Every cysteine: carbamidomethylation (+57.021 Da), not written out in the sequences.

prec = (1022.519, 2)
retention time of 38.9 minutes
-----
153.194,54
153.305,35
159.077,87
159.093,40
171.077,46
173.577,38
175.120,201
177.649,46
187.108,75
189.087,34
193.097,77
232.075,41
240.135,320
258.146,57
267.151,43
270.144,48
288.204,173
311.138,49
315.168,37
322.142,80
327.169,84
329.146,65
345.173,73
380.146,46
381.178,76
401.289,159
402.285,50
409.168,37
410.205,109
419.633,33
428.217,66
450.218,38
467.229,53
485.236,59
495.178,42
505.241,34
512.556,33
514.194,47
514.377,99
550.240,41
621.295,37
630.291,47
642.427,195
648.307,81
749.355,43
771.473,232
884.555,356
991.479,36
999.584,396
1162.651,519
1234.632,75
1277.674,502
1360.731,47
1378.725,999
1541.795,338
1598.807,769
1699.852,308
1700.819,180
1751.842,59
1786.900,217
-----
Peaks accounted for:
y1 +R: 175.120
y2 +L: 288.204
y3 +I: 401.289
y4 +I: 514.377
y5 +Q: 642.427
y6 +E: 771.473
y7 +L: 884.555
y8 +D: 999.584
y9 +Y: 1162.651
y10 +D: 1277.674
y11 +T: 1378.725
y12 +Y: 1541.795
y13 +G: 1598.807
y14 +T: 1699.852
y15 +S: 1786.900
b2 +GT: 159.077
b3 +V: 258.146
b4 +S: 345.173
y11-18: 1360.731
b3-18: 240.135
b4-18: 327.169
b5-18: 428.217
b6-18: 485.236
b7-18: 648.307
b8-18: 749.355
int. ST-18: 171.077
int. VS: 187.108
int. ST: 189.087
int. TGY: 322.142
int. YTD: 380.146
First choice: GTVSTGYTDYDLEQIILR
Probability correct: 99%
Competing matches: n/a
Mods: none | Elemental formula: C90H142N22O32 | Share of listed intensity explained: 81% | Bond coverage: 16 of 17 | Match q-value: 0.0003 | Cleavage: one end was not made by the enzyme | Residues the ladder does not order: G1-T2

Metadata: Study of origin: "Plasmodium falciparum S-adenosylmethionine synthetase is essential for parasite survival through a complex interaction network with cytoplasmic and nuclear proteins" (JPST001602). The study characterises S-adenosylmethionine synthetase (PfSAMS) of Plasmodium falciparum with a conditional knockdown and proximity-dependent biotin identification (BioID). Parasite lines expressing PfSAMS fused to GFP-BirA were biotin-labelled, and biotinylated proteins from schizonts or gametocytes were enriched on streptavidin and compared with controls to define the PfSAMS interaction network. Digestion of the proteins employed trypsin. Dissociation method: HCD.